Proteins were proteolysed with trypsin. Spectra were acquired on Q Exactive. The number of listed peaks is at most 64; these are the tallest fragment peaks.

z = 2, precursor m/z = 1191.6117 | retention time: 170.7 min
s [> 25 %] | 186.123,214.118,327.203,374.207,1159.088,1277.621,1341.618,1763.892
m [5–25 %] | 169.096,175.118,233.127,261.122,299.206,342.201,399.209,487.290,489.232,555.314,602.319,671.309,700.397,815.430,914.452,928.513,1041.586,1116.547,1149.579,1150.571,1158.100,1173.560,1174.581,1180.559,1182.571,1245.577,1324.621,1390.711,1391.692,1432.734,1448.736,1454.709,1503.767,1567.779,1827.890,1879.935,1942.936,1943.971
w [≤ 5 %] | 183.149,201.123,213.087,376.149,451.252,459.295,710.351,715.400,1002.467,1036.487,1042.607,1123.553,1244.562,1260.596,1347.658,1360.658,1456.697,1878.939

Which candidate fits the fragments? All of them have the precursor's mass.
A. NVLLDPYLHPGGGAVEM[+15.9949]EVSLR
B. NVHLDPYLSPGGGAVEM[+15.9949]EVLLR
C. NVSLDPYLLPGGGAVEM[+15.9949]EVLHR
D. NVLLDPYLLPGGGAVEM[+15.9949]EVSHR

The answer is D, NVLLDPYLLPGGGAVEM[+15.9949]EVSHR. Per candidate, the matched b and y ions number 12 for A, 2 for B, 2 for C and 17 for D.

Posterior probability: 99%
Peak assignments: 175.12: y1; 186.12: a2; 213.09: internal DP; 214.12: b2; 233.13: internal PY-28; 261.12: internal PY; 299.21: a3; 327.20: b3; 342.20: internal LLD; 374.21: internal PYL; 376.15: internal DPY; 399.21: y3; 487.29: internal PYLL; 489.23: internal LDPY; 555.31: b5; 671.31: y13^2+; 815.43: b7; 914.45: y17^2+; 928.51: b8; 1002.47: y8; 1041.59: b9; 1123.55: y11-64; 1244.56: y12; 1245.58: y12 isotope; 1277.62: y13-64; 1341.62: y13; 1390.71: y14-64; 1454.71: y14; 1567.78: y15; 1763.89: y17-64; 1827.89: y17; 1878.94: y18-64; 1879.94: y18-64 isotope; 1942.94: y18